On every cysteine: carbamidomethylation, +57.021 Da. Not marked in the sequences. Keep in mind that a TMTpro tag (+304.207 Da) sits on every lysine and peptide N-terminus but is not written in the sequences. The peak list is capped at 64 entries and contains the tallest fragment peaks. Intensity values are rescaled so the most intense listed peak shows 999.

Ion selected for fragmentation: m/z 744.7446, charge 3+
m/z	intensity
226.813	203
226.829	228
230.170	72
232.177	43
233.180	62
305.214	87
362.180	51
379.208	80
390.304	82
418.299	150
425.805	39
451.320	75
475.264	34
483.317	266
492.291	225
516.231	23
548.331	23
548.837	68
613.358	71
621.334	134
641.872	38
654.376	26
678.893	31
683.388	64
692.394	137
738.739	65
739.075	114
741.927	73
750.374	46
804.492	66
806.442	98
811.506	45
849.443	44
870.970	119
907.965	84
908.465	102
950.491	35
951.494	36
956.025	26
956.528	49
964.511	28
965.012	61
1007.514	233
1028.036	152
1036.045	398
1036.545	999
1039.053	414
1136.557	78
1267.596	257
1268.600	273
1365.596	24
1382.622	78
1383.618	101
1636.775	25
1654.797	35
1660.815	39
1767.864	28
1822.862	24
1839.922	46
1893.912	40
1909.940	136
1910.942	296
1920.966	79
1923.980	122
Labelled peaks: y3 (379.208) | y4 (492.291) | y5 (621.334) | y6 (750.374) | y7 (849.443) | y8 (950.491) | y9 (1007.514) | y10 (1136.557) | y11 (1267.596) | y12 (1382.622) | y13++ (907.965) | b1 (418.299) | b2++ (425.805) | b3++ (483.317) | b4++ (548.837) | b5++ (613.358) | b6++ (641.872) | b7++ (692.394) | b8++ (741.927) | b9++ (806.442) | b10++ (870.970) | b12++ (956.025) | y3-NH3 (362.180) | y4-NH3 (475.264) | y12-NH3 (1365.596) | b7-H2O++ (683.388) | a1 (390.304) | prec-H2O+++ (738.739) | prec-NH3+++ (739.075) | intact tag (305.214) | y13++ 13C (908.465) | y8 13C (951.494) | b12++ 13C (956.528) | y11 13C (1268.600) | y12 13C (1383.618)
Proposed peptide: IKDMEGTVEEIGFR
Confidence in the match: firm
Other candidates: none
Modifications: only the fixed ones
Molecular formula: C86[13C]14H164N20[15N]4O30S
Precursor mass error: +0.1 ppm
Intensity explained: 48%
Bond coverage: 12 of 13
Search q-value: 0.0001
From protein: Mechanosensitive ion channel protein MscS (Bd2695, Q6MJS4)
Protein positions: 230-243

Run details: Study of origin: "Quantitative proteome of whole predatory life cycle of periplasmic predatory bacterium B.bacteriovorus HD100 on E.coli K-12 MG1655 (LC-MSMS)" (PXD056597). The analysed material came from Bdellovibrio bacteriovorus HD100. Sample conditions: strain: HD100 and K-12 MG1655; material: cell pellet; genotype: wild type; medium: Ca/HEPES buffer. For digestion, trypsin was used. Spectra from Orbitrap Fusion Lumos.